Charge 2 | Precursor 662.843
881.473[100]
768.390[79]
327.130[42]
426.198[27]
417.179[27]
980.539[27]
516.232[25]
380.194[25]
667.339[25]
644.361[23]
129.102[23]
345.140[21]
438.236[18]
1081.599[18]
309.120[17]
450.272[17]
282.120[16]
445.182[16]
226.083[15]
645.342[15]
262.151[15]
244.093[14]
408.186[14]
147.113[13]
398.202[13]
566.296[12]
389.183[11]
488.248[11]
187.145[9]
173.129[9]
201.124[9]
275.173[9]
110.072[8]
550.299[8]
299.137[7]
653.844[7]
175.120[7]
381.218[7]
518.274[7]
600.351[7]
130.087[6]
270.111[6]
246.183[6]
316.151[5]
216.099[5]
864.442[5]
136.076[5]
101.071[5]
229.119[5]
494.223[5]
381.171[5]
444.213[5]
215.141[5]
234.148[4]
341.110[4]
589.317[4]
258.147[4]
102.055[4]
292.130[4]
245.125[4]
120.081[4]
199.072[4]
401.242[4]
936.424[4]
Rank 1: ENTVITTQYQK - 99%
Molecular formula: C57H93N15O21
Theoretical neutral mass: 1323.6670 Da
Cleavages seen: 9 of 10
Protein: Translation initiation factor IF-2 (infB, F0RCH9)
Residues: 224-234
Protein's organism: Cellulophaga lytica
Precursor neutral mass: 1323.671 Da
Order taken from the database: E1-N2
Fragment ions: 101.071 (imm. Q), 102.055 (a1), 129.102 (y1-H2O), 130.087 (y1-NH3), 136.076 (imm. Y), 147.113 (y1), 173.129 (internal TV-CO), 187.145 (internal IT-CO), 201.124 (internal TV), 215.141 (internal IT), 216.099 (a2), 226.083 (b2-H2O), 244.093 (b2), 258.147 (y2-NH3), 275.173 (y2), 292.130 (internal QY), 327.130 (b3-H2O), 345.140 (b3), 426.198 (b4-H2O), 438.236 (y3), 444.213 (b4), 494.223 (internal TTQY), 566.296 (y4), 589.317 (y10-H2O 2+), 653.844 (precursor-H2O 2+), 667.339 (y5), 768.390 (y6), 864.442 (y7-NH3), 881.473 (y7), 980.539 (y8), 1081.599 (y9)

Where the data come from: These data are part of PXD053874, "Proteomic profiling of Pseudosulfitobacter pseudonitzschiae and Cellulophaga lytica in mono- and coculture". Species listed for the study: Cellulophaga lytica and Pseudosulfitobacter pseudonitzschiae. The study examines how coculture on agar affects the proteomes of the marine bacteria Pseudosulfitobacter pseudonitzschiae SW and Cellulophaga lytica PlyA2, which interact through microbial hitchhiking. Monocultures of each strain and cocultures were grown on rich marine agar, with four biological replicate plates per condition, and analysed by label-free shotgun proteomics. Protease: trypsin. Instrument: Orbitrap Exploris 480, HCD.